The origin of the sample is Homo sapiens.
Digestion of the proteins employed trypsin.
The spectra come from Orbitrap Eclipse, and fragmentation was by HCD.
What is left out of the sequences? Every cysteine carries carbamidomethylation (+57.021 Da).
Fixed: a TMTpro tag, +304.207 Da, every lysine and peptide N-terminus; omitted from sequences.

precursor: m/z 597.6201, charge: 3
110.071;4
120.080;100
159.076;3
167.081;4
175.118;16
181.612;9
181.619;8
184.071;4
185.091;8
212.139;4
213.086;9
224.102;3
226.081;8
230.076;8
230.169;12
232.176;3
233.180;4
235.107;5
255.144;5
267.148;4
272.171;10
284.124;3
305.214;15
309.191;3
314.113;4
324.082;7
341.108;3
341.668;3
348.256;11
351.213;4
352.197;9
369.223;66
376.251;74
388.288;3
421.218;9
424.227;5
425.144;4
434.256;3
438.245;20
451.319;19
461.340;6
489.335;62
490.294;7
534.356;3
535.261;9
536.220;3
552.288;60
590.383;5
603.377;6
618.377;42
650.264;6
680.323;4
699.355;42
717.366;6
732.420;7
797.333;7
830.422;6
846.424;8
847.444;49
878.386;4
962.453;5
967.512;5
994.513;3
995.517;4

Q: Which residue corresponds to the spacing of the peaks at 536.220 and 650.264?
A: A difference of 114.044 is observed; it matches asparagine (N), residue mass 114.043.

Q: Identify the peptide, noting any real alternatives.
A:
1. ALENDFFNS[Phospho]PPR, 99%

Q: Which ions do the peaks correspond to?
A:
y1	175.118
y2	272.171
y3	369.223
y4	536.220
y5	650.264
y6	797.333
b1	376.251
b2	489.335
b3	618.377
b4	732.420
b5	847.444
b6	994.513
y2-NH3	255.144
y3-H2O	351.213
y3-NH3	352.197
y4-H3PO4	438.245
y5-H3PO4	552.288
y6-H3PO4	699.355
y7-H3PO4	846.424
b5-NH3	830.422
a1	348.256
a2	461.340
a3	590.383
ND internal	230.076
F immonium	120.080
whole tag	305.214
b6 isotope	995.517